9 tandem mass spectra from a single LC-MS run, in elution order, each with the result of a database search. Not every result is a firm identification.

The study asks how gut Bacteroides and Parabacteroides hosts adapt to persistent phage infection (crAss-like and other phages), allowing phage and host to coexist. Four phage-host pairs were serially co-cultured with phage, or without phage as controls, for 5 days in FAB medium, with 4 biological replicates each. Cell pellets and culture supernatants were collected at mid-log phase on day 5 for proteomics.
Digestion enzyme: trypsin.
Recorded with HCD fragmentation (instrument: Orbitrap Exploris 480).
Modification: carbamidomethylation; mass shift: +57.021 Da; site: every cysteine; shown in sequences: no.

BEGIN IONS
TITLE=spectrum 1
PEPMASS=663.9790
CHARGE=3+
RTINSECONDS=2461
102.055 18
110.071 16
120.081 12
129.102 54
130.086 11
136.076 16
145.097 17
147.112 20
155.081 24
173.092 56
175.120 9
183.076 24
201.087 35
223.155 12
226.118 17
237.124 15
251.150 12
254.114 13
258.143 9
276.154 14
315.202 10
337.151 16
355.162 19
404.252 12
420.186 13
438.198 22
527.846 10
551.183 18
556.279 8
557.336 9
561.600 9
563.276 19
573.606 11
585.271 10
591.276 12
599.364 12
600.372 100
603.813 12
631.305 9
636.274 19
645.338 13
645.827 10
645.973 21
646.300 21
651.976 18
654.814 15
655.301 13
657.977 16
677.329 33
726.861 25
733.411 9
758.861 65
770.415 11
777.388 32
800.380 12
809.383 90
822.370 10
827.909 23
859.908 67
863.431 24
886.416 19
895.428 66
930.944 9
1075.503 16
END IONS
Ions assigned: 147.11 is y1 +K | 276.15 is y2 +E | 404.25 is y3 +K | 733.41 is y6 +ESI | 603.81 is y10++ | 677.33 is y11++ +M[+15.9949] | 758.86 is y12++ +Y | 809.38 is y13++ +T | 859.91 is y14++ +T | 573.61 is y14+++ | 895.43 is y15++ +A | 930.94 is y16++ +A | 201.09 is b2 +EA | 129.10 is y1-H2O | 130.09 is y1-NH3 | 258.14 is y2-H2O | 726.86 is y12-CH4SO++ | 777.39 is y13-CH4SO++ | 800.38 is y13-H2O++ | 827.91 is y14-CH4SO++ | 863.43 is y15-CH4SO++ | 886.42 is y15-H2O++ | 183.08 is b2-H2O | 254.11 is b3-H2O | 355.16 is b4-H2O | 102.06 is a1 | 173.09 is a2 | 657.98 is prec-H2O+++ | 136.08 is Imm-Y
First choice: EAATTYM[+15.9949]REGMESIKEK [0.65]; else EAATTYMREGM[+15.9949]ESIKEK [0.35]
The site of the modification is ambiguous.
Observed mass: 1988.915 Da

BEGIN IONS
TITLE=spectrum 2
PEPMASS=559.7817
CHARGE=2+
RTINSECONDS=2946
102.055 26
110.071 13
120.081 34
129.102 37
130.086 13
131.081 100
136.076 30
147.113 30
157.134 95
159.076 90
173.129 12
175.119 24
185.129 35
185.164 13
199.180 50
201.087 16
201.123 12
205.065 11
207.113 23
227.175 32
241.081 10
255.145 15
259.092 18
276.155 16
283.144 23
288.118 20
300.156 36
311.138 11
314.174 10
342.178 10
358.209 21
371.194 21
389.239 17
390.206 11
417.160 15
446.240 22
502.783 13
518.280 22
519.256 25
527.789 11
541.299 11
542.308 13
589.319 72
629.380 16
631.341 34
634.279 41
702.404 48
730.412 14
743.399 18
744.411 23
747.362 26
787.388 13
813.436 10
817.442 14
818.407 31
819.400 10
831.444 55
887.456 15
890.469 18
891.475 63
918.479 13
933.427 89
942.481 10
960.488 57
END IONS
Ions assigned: 147.11 is y1 +K | 276.16 is y2 +E | 389.24 is y3 +I | 518.28 is y4 +E | 589.32 is y5 +A | 702.40 is y6 +I | 831.44 is y7 +E | 960.49 is y8 +E | 159.08 is b2 +SA | 288.12 is b3 +E | 417.16 is b4 +E | 129.10 is y1-H2O | 130.09 is y1-NH3 | 813.44 is y7-H2O | 942.48 is y8-H2O | 131.08 is a2 | 102.06 is Imm-E
First choice: SAEEIAEIEK [0.99]
Observed mass: 1117.549 Da
Residues whose order the peaks leave open: S1-A2
Apparently also in the isolation window: ILFDAAKPGGK/2 at m/z 558.83, with 227.18 is b2 | 358.21 is y4 | 631.34 is b6 | 743.40 is y8 | 890.47 is y9

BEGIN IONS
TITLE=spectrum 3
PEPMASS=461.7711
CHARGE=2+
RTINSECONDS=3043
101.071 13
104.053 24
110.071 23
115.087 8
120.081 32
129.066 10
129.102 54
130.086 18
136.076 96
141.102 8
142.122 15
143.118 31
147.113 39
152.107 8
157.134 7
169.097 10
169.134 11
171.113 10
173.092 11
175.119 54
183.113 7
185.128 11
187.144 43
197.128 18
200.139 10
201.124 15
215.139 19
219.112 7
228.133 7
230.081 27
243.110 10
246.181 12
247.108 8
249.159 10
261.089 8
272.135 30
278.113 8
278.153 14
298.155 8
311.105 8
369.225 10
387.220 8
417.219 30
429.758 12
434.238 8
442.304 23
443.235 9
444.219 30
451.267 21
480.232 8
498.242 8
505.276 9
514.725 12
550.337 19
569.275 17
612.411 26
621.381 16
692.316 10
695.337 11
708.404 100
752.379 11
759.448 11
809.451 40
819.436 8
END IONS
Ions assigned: 175.12 is y1 +R | 451.27 is y3 +YI | 550.34 is y4 +V | 708.40 is y6 +SA | 809.45 is y7 +T | 215.14 is b2 +LT | 434.24 is y3-NH3 | 197.13 is b2-H2O | 187.14 is a2 | 136.08 is Imm-Y
First choice: LTSAVYIR [0.99]
Observed mass: 921.528 Da
Residues whose order the peaks leave open: S3-A4, Y6-I7

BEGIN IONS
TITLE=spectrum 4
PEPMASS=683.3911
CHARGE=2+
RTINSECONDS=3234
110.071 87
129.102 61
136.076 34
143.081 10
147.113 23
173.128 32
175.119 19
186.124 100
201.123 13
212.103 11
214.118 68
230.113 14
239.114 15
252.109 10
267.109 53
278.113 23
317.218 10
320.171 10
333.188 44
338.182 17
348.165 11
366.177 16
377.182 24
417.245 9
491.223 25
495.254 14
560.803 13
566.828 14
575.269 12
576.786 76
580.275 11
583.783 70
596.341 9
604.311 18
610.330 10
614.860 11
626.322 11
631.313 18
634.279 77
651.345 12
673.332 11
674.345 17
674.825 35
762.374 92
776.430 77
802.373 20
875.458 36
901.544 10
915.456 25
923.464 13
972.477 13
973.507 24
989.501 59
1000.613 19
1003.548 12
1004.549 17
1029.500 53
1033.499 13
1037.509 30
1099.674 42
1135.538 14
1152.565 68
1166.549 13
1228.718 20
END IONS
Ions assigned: 147.11 is y1 +K | 317.22 is y3 +AV | 901.54 is y8 | 1000.61 is y9 +V | 1099.67 is y10 +V | 1228.72 is y11 +E | 614.86 is y11++ | 267.11 is b2 +HE | 366.18 is b3 +V | 580.28 is b5 +VD | 560.80 is b10++ | 129.10 is y1-H2O | 348.17 is b3-H2O | 239.11 is a2 | 338.18 is a3 | 110.07 is Imm-H
First choice: HEVVDKVIEAVK [0.99]
Observed mass: 1364.768 Da
Residues whose order the peaks leave open: K6-E9

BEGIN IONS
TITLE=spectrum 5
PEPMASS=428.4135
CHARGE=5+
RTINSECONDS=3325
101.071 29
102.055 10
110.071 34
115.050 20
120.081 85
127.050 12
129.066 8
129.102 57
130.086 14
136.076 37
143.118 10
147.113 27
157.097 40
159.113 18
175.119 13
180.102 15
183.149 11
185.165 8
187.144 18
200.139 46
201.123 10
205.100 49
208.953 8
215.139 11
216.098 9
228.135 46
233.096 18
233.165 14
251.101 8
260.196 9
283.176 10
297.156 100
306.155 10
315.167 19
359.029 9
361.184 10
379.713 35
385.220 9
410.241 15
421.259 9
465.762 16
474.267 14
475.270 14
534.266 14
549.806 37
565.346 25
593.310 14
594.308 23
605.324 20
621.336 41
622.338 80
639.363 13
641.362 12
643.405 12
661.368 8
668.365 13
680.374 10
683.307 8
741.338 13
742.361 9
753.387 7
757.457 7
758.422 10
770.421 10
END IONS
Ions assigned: 147.11 is y1 +K | 260.20 is y2 +L | 565.35 is y5 +PAH | 283.18 is y5++ | 680.37 is y6 +D | 465.76 is y8++ +HI | 549.81 is y10++ +PA | 115.05 is b2 +GG | 129.10 is y1-H2O | 130.09 is y1-NH3 | 605.32 is y11-NH3++ | 297.16 is int. QPA | 306.16 is int. PAH | 534.27 is int. PAHID | 101.07 is Imm-Q | 102.06 is Imm-E | 110.07 is Imm-H | 120.08 is Imm-F | 136.08 is Imm-Y
First choice: GGDYRESFQPAHIDPAHLK [0.90]
Observed mass: 2137.031 Da
Residues whose order the peaks leave open: D3-Q9, P10-A11, H12-I13, P15-H17

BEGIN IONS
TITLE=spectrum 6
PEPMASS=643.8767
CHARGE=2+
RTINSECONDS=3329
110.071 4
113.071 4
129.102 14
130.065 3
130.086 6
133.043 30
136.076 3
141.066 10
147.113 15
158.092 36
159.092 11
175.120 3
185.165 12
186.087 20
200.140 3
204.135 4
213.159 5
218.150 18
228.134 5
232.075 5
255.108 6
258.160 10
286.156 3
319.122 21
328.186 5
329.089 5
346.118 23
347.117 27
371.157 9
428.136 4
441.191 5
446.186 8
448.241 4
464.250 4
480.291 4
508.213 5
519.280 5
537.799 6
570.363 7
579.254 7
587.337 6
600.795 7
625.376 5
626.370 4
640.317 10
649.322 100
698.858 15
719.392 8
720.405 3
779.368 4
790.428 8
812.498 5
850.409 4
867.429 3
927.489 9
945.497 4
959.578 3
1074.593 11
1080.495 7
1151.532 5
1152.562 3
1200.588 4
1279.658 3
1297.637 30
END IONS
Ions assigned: 147.11 is y1 +K | 204.14 is y2 +G | 570.36 is y6 | 812.50 is y9 +GGK | 480.29 is y10++ +F | 1074.59 is y11 +D | 537.80 is y11++ | 587.34 is y12++ +V | 213.16 is b2 +IV | 328.19 is b3 +D | 129.10 is y1-H2O | 130.09 is y1-NH3 | 185.17 is a2
First choice: IVDFGGKPIGVGK [0.90]
Taxon: Bacteroides intestinalis
Observed mass: 1285.739 Da
Residues whose order the peaks leave open: G5-K7, P8-V11
Apparently also in the isolation window: NACWVPGTDHASIATEAK/3 at m/z 643.30, with 186.09 is b2 | 218.15 is y2 | 346.12 is b3 | 448.24 is y4 | 519.28 is y5 | 719.39 is y7 | 790.43 is y8 | 927.49 is y9 | 1200.59 is y12 | 1297.64 is y13

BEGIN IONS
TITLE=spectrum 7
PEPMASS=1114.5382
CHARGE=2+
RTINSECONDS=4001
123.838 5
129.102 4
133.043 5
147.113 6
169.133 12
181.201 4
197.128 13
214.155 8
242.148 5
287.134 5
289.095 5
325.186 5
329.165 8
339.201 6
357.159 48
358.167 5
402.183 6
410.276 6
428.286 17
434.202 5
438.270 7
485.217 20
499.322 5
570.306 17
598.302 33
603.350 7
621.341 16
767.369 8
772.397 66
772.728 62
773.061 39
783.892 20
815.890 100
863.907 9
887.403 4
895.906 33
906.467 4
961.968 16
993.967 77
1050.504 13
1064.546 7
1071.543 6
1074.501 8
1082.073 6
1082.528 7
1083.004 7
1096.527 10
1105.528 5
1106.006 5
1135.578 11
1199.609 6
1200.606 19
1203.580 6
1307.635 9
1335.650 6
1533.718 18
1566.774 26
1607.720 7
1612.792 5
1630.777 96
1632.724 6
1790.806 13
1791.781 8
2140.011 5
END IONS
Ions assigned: 147.11 is y1 +K | 603.35 is y6 | 906.47 is y9 +GM[+15.9949]V | 1064.55 is y11 +GT | 1135.58 is y12 +A | 1307.64 is y14 +GD | 1533.72 is y16 +PE | 767.37 is y16++ | 1630.78 is y17 +P | 815.89 is y17++ | 1790.81 is y18 +C | 895.91 is y18++ | 993.97 is y20++ +PV | 1050.50 is y21++ +I | 242.15 is b3 +AGI | 339.20 is b4 +P | 438.27 is b5 +V | 598.30 is b6 +C | 129.10 is y1-H2O | 1566.77 is y17-CH4SO | 1612.79 is y17-H2O | 783.89 is y17-CH4SO++ | 863.91 is y18-CH4SO++ | 887.40 is y18-NH3++ | 961.97 is y20-CH4SO++ | 2140.01 is y22-NH3 | 1607.72 is b17-H2O | 214.16 is a3 | 410.28 is a5 | 570.31 is a6 | 1105.53 is prec-H2O++ | 1106.01 is prec-NH3++ | 169.13 is int. PV-CO | 197.13 is int. PV | 287.13 is int. ATN | 357.16 is int. PVC | 133.04 is Imm-C(cam)
First choice: AGIPVCPPEGDAGTGM[+15.9949]VATNAVK [0.99]
Observed mass: 2227.062 Da
Residues whose order the peaks leave open: A1-G2, P8-E9, G10-D11, G13-T14, G15-V17, A18-V22

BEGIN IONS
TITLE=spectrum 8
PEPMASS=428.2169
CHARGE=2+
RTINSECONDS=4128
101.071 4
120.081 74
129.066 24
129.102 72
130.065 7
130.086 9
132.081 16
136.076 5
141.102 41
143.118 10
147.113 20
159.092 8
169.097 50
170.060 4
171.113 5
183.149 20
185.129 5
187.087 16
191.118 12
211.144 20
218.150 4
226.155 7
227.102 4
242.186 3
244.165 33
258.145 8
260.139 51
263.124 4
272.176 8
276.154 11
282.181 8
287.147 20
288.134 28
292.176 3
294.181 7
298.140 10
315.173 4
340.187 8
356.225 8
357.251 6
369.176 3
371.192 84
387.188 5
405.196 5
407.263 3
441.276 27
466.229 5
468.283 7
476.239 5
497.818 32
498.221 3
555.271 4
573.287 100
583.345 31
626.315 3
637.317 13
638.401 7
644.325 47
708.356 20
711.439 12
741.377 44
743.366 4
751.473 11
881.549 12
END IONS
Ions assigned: 147.11 is y1 +K | 294.18 is y2 +F | 407.26 is y3 +L | 637.32 is y5 +DD | 708.36 is y6 +A | 129.10 is y1-H2O | 130.09 is y1-NH3 | 191.12 is a2 | 120.08 is Imm-F
First choice: FADDLFK [0.90]
Observed mass: 854.419 Da
Residues whose order the peaks leave open: none
Apparently also in the isolation window: TWIGIKPELPK/3 at m/z 427.92, with 244.17 is y2 | 288.13 is b2 | 357.25 is y3 | 583.35 is y5 | 711.44 is y6 | 881.55 is y8

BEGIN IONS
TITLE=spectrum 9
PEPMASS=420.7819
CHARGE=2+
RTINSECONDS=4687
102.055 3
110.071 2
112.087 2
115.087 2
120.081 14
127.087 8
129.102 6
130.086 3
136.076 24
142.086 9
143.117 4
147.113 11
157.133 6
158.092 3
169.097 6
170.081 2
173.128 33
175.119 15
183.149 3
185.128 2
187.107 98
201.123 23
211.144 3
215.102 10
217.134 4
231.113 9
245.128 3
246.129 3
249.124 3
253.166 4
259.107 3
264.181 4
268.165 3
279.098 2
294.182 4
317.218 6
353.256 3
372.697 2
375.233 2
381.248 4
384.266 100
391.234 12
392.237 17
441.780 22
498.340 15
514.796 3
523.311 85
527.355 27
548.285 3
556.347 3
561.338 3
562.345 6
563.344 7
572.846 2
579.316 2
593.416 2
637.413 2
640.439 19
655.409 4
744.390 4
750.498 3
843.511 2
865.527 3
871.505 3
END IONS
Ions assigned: 147.11 is y1 +K | 317.22 is y3 +GL | 527.36 is y5 +PI | 264.18 is y5++ | 640.44 is y6 +L | 201.12 is b2 +SL | 129.10 is y1-H2O | 130.09 is y1-NH3 | 173.13 is a2
First choice: SLLPIGLK [0.98]
Observed mass: 839.549 Da
Residues whose order the peaks leave open: S1-L2, P4-I5, G6-L7